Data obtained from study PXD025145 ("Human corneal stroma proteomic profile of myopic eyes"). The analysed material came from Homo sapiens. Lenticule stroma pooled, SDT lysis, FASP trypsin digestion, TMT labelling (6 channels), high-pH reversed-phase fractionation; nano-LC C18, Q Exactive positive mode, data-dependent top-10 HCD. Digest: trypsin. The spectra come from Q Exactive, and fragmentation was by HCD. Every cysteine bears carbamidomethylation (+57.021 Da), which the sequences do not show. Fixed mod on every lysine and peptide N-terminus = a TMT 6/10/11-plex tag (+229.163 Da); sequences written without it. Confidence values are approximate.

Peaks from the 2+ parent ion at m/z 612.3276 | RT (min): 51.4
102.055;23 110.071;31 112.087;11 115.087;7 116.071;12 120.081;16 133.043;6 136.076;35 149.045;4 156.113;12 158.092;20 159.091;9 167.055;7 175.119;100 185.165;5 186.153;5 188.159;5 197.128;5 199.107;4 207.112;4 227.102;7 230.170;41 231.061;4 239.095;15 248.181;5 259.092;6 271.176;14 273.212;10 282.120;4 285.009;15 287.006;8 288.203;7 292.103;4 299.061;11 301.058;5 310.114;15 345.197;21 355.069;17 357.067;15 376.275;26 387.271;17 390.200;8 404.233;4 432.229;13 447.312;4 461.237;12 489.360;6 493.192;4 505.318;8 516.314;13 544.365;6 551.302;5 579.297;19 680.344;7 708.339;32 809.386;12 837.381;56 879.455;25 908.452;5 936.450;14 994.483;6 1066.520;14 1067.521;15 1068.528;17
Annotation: 175.119 y1 +R, 387.271 y3 +IV, 516.314 y4 +E, 879.455 y7 +AYE, 345.197 b1 +D, 579.297 b3 +AY, 708.339 b4 +E, 837.381 b5 +E, 158.092 y1-NH3, 551.302 a3, 680.344 a4, 809.386 a5, 493.192 internal AYEE, 102.055 E immonium, 112.087 R-NH3 immonium, 136.076 Y immonium, 230.170 whole tag
Assignment: DAYEEIVR (60%); DAYEEVIR (35%)